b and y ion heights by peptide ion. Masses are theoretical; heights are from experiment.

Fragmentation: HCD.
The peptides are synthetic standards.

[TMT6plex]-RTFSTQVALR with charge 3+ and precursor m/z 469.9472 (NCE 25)
175.119	57	y1
244.163	7	b2++
317.697	8	b3++
359.240	26	y3
361.213	9	b4++
411.737	11	b5++
458.309	30	y4
475.766	35	b6++
525.301	35	b7++
560.819	100	b8++
586.367	25	y5
617.361	78	b9++
687.415	13	y6
774.447	8	y7
921.515	8	y8

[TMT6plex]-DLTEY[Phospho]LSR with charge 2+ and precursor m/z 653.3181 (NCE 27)
175.119	85	y1
262.151	21	y2
345.197	100	b1
458.281	36	b2
559.329	20	b3
618.265	47	y4
688.371	58	b4
747.307	12	y5
848.355	30	y6
931.401	33	b5
961.439	38	y7
1044.485	31	b6
1131.517	25	b7

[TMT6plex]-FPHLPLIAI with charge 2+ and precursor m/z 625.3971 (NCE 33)
132.102	1	y1
203.139	5	y2
316.223	3	y3
362.721	54	b4++
377.239	10	b1
411.247	34	b5++
467.789	100	b6++
474.291	2	b2
524.331	29	b7++
526.360	11	y5
559.850	18	b8++
611.350	28	b3
639.444	1	y6
724.434	55	b4
934.571	4	b6
1047.655	1	b7

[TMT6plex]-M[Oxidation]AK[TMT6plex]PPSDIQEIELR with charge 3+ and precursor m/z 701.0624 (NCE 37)
175.119	61	y1
288.203	100	y2
377.206	8	b1
403.254	17	b3++
417.246	6	y3
448.243	6	b2
530.330	23	y4
543.823	3	b6++
600.317	3	y10++
601.336	33	b7++
648.843	19	y11++
657.878	11	b8++
659.372	9	y5
721.908	8	b9++
786.429	26	b10++
787.431	18	y6
827.472	17	y12++
842.971	5	b11++
862.991	32	y13++
900.515	76	y7
907.492	7	b12++
1015.542	13	y8
1102.574	11	y9
1199.627	27	y10
1296.679	95	y11

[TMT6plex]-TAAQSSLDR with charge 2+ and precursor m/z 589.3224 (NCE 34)
175.119	100	y1
290.146	3	y2
331.218	12	b1
402.255	10	b2
403.230	2	y3
473.292	12	b3
490.262	2	y4
577.294	6	y5
601.351	15	b4
688.383	11	b5
705.353	5	y6
775.415	17	b6
776.390	12	y7
847.427	16	y8
888.499	6	b7
1003.526	35	b8

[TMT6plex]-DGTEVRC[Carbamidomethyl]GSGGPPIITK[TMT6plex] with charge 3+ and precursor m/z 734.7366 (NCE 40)
345.197	51	b1
376.276	100	y1
400.776	6	y5++
402.219	10	b2
444.243	14	b6++
449.302	24	y6++
477.323	98	y2
503.266	22	b3
506.324	4	y8++
590.407	83	y3
624.796	7	b10++
632.309	76	b4
653.306	57	b11++
701.833	63	b12++
703.492	19	y4
731.377	29	b5
750.359	41	b13++
785.951	22	y13++
800.544	60	y5
806.901	39	b14++
850.472	9	y14++
863.443	19	b15++
887.478	7	b6
897.597	25	y6
913.967	7	b16++
929.506	35	y16++
954.619	9	y7
1011.640	5	y8
1155.693	8	y10
1248.584	5	b10
1305.605	15	b11
1315.724	10	y11

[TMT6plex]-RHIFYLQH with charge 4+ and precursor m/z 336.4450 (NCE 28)
156.077	100	y1
175.115	1	b2+++
193.639	4	b1++
262.169	73	b2++
284.135	9	y2
318.711	77	b3++
386.271	26	b1
392.245	98	b4++
397.219	18	y3
473.777	28	b5++
523.330	11	b2
560.283	10	y4
636.414	9	b3
783.483	7	b4

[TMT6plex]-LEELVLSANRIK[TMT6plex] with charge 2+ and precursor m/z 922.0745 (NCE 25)
343.254	33	b1
376.276	100	y1
601.339	33	b3
686.430	33	y10++
714.424	67	b4
734.440	33	b11++
813.492	67	b5
830.541	33	y5
917.573	67	y6
926.576	67	b6
1030.657	67	y7
1129.725	33	y8
1242.810	33	y9
1371.852	33	y10
1467.873	33	b11

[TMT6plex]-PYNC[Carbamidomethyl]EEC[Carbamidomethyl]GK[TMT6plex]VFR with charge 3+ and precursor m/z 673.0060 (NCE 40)
175.119	100	y1
322.187	8	y2
418.271	3	y5++
421.256	6	y3
490.286	21	b2
498.287	10	y6++
562.808	7	y7++
604.329	21	b3
627.329	5	y8++
707.344	4	y9++
764.360	18	b4
798.881	10	b9++
835.535	8	y5
845.898	6	y11++
848.415	7	b10++
893.402	17	b5
921.950	17	b11++
1022.445	9	b6
1124.608	9	y7
1239.497	5	b8
1253.651	6	y8
1413.682	5	y9
1527.725	6	y10
1690.788	5	y11

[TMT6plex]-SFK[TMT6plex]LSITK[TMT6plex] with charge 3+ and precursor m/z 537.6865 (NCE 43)
317.202	60	b1
376.276	81	y1
411.268	57	b3++
464.271	26	b2
467.810	41	b4++
477.323	100	y2
511.326	92	b5++
567.868	17	b6++
574.394	17	y6++
590.407	38	y3
618.392	21	b7++
647.929	21	y7++
677.440	81	y4
790.524	42	y5
821.529	11	b3
934.613	5	b4
1021.645	12	b5

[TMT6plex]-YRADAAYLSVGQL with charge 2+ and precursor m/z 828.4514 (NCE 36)
132.102	7	y1
260.160	14	y2
317.182	13	y3
393.234	3	b1
416.250	3	y4
439.240	24	b6++
503.282	2	y5
520.772	79	b7++
549.335	6	b2
577.314	70	b8++
620.830	100	b9++
670.364	13	b10++
698.875	26	b11++
735.399	33	b4
762.904	11	b12++
806.436	7	b5
877.473	15	b6
1040.536	29	b7
1153.620	11	b8
1240.652	21	b9
1339.721	6	b10
1396.742	8	b11